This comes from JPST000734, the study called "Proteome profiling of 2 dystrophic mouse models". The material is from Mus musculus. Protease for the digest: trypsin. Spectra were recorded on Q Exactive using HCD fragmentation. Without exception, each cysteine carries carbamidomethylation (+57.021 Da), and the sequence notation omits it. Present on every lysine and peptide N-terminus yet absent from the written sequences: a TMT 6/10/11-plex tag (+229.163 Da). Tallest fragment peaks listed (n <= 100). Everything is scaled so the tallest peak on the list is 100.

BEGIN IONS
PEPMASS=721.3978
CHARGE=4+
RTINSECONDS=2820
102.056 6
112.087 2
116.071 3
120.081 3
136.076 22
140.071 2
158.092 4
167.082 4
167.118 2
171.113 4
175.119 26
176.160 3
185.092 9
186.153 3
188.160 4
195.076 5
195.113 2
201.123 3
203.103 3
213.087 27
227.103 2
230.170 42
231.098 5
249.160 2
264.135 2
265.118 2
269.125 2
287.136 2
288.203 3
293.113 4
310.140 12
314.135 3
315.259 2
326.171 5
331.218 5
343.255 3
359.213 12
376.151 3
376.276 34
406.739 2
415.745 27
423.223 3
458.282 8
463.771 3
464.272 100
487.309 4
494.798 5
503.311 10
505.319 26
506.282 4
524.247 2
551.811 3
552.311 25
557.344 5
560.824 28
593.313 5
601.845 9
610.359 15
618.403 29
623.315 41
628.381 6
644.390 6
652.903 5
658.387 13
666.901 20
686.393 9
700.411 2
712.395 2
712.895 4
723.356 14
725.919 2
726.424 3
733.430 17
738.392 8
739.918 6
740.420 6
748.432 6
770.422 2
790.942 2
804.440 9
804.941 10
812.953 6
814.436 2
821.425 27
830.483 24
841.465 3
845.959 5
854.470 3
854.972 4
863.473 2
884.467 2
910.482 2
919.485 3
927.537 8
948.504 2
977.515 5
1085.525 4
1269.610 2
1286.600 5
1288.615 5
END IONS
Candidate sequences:
1. W[Trp->Kynurenin]LKDDVLYETETPPDLEK (0.85)
Modifications: oxidation to kynurenine on W1
Chemical formula: C123[13C]12H211N24[15N]3O41
Share of listed intensity explained: 66%
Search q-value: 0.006
Protein match: Myomesin 2 (Myom2, Q14BI5)
Residues: 1163-1180
Protein's organism: Mus musculus
Measured neutral mass: 2881.562 Da
Explained peaks:
Imm-E	102.056
Imm-Y	136.076
int. PP-CO	167.118
int. PD-CO	185.092
int. PP	195.113
int. ET-CO	203.103
int. PD	213.087
intact tag	230.170
int. ET	231.098
int. YE-CO	265.118
int. YE	293.113
int. PPD	310.140
int. PDL	326.171
y1	376.276
y5-H2O 2+	406.739
y5 2+	415.745
int. PPDL	423.223
y6 2+	464.272
y2-H2O	487.309
b4-NH3 2+	494.798
b4 2+	503.311
y2	505.319
y7-NH3 2+	506.282
b5-NH3 2+	552.311
b5 2+	560.824
b6-NH3 2+	601.845
b6 2+	610.359
y3	618.403
b7-NH3 2+	658.387
b7 2+	666.901
y4	733.430
b8-NH3 2+	739.918
b8-NH3 2+ isotope	740.420
b8 2+	748.432
b9-NH3 2+	804.440
b9-NH3 2+ isotope	804.941
b9 2+	812.953
y5	830.483
b10-H2O 2+	854.470
b10-NH3 2+	854.972
b10 2+	863.473
b11-NH3 2+	919.485
y6	927.537